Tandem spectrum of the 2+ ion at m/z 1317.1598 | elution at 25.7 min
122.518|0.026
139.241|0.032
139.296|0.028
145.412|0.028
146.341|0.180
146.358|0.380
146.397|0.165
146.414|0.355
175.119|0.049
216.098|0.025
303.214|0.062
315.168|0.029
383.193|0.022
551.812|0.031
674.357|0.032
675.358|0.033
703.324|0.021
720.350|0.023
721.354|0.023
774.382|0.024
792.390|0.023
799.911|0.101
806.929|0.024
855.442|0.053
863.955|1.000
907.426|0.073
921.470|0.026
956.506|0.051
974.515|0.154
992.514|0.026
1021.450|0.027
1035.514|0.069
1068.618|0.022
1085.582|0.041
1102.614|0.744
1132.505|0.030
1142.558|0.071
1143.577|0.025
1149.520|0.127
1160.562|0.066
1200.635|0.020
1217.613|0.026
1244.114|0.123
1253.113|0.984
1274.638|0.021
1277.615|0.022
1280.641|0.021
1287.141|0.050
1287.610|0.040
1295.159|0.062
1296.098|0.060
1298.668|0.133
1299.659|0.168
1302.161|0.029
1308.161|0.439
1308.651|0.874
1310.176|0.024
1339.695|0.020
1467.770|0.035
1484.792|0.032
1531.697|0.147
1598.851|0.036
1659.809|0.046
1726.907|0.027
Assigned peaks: 216.098 [b2]; 303.214 [y2]; 315.168 [b3]; 383.193 [int(PAVD)]; 703.324 [y6-NH3]; 720.350 [y6]; 721.354 [b7]; 774.382 [b8-H2O]; 792.390 [b8]; 806.929 [y14²⁺]; 855.442 [y15-NH3²⁺]; 863.955 [y15²⁺]; 907.426 [b9]; 921.470 [y16²⁺]; 992.514 [y18²⁺]; 1021.450 [b10]; 1085.582 [y9-NH3]; 1102.614 [y9]; 1132.505 [b11-NH3]; 1149.520 [b11]; 1200.635 [y10-NH3]; 1244.114 [b23²⁺]; 1308.161 [p-H2O²⁺]; 1308.651 [p-NH3²⁺]; 1467.770 [y13-NH3]; 1484.792 [y13]; 1531.697 [b15]; 1726.907 [y15]
Likeliest peptide: SQVFSTAADNQPAVDIRICQGERK
Probability: 0.99
Formula: C110H181N35O38S
Theoretical neutral mass: 2632.3027 Da
Mass error: +0.9 ppm
Bonds covered: 12 of 23
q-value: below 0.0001
Protein match: Chaperone protein DnaK (dnaK, B2UKV6)
Position in protein: 420-443
Taxon: Akkermansia muciniphila
Observed mass: 2632.305 Da
Residues the ladder does not order: S1-Q2, F4-T6, P12-D15, I16-I18, C19-E22

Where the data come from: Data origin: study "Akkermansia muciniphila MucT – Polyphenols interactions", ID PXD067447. The sample was sourced from Akkermansia muciniphila ATCC BAA-835. The sample: strain: MucT (ATCC BAA-835); material: cells; medium: basal medium; treatment: vehicle control; time: 21 h. enzyme=trypsin. Recorded with HCD fragmentation (instrument: Orbitrap Exploris 480).